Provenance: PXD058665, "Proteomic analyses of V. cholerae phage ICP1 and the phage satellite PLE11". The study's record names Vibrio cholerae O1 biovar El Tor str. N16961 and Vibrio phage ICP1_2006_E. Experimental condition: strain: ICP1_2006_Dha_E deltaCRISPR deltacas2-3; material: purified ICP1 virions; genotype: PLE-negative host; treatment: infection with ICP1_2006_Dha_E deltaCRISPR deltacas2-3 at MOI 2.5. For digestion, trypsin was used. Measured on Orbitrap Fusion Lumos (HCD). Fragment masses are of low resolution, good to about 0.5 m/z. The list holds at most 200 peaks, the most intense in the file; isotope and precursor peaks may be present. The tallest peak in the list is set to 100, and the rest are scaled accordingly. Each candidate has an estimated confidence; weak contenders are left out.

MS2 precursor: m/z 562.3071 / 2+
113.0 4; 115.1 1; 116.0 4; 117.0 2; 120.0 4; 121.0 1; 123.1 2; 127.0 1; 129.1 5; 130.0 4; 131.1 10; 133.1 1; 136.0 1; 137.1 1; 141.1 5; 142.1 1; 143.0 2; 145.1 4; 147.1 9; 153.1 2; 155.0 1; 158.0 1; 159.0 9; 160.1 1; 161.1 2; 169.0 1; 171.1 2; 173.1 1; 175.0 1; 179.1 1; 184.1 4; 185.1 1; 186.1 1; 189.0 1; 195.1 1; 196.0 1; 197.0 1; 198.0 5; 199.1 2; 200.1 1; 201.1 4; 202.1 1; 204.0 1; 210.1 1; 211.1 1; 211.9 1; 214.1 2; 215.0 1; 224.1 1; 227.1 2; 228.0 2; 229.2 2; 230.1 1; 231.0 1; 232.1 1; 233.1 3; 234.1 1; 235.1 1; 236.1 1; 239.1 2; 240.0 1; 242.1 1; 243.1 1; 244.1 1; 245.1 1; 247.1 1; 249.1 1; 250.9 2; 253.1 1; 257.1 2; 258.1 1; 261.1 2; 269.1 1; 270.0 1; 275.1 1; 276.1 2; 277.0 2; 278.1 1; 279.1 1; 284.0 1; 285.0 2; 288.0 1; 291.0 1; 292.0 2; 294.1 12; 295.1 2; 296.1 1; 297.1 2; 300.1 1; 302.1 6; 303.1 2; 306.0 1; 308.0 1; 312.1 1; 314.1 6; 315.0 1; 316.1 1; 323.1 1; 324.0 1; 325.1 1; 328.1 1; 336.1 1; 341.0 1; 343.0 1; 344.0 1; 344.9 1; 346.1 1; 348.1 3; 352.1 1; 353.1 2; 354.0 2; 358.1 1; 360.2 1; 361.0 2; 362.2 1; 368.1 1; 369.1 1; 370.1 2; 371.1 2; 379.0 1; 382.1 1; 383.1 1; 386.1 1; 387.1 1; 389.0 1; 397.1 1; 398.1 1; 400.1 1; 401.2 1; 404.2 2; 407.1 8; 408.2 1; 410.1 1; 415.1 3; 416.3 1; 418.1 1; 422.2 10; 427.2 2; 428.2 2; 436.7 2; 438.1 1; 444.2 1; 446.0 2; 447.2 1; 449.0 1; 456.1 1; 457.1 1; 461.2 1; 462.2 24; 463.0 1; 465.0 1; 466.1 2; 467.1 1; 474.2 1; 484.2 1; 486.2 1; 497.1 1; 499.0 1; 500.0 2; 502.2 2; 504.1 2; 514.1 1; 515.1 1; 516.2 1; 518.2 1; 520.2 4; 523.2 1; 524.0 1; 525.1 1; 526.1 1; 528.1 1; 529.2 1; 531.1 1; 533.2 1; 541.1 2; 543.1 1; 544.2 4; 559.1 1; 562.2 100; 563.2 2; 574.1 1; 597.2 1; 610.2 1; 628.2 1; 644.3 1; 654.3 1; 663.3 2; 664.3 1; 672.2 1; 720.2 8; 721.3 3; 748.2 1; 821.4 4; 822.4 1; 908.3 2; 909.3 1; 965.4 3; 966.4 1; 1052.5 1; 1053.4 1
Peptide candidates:
#1 ASGSTGE(+14.02)LLFK: 0.90
Mods: methylation on E7; Bond coverage: 9 of 10; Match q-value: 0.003; Protein: Putative baseplate component (ORF73, F1D195)
Peak identities: 120.0 immonium F, 129.1 y1-18, 131.1 a2, 141.1 b2-18, 147.1 y1, 159.0 b2, 198.0 b3-18, 275.1 a4, 285.0 b4-18, 294.1 y2, 386.1 b5-18, 404.2 b5, 407.1 y3, 408.2 y3 isotope, 461.2 b6, 520.2 y4, 663.3 y5, 664.3 y5 isotope, 720.2 y6, 721.3 y6 isotope, 821.4 y7, 822.4 y7 isotope, 965.4 y9, 966.4 y9 isotope, 1052.5 y10